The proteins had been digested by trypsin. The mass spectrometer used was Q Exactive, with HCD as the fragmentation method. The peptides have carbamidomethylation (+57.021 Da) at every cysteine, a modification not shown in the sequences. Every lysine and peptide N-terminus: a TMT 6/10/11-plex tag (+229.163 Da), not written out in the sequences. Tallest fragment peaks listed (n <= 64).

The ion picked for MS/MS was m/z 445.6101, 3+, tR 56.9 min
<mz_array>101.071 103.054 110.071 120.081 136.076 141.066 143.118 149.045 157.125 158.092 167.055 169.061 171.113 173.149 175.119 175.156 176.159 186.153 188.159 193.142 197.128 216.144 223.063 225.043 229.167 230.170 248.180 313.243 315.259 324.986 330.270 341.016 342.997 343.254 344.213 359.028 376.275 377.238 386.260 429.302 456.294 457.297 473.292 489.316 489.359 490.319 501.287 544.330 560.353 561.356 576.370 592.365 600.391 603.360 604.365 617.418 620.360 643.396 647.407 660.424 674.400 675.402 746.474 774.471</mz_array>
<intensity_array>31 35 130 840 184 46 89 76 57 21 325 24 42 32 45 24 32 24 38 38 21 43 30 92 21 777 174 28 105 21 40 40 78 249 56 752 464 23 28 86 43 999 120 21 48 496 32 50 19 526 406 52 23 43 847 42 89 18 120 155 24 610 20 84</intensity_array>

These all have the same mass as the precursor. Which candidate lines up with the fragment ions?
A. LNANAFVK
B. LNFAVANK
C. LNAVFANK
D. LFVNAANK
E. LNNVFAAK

Answer: B (LNFAVANK). Ion types: b and y; matched: 3 for A, 9 for B, 6 for C, 5 for D and 3 for E.

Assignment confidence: secure
Peak assignments: b2 (457.297), b3 (604.365), imm F (120.081), whole tag (230.170), b4 (675.402), y3 (561.356), y2 (490.319), y1 (376.275), a3 (576.370), b1 (343.254), y4 (660.424), y2-NH3 (473.292), a4 (647.407), a1 (315.259), int. AV-CO (143.118), a2 (429.302), b5 (774.471), y3-NH3 (544.330), int. AV (171.113), a5 (746.474), y4-NH3 (643.396)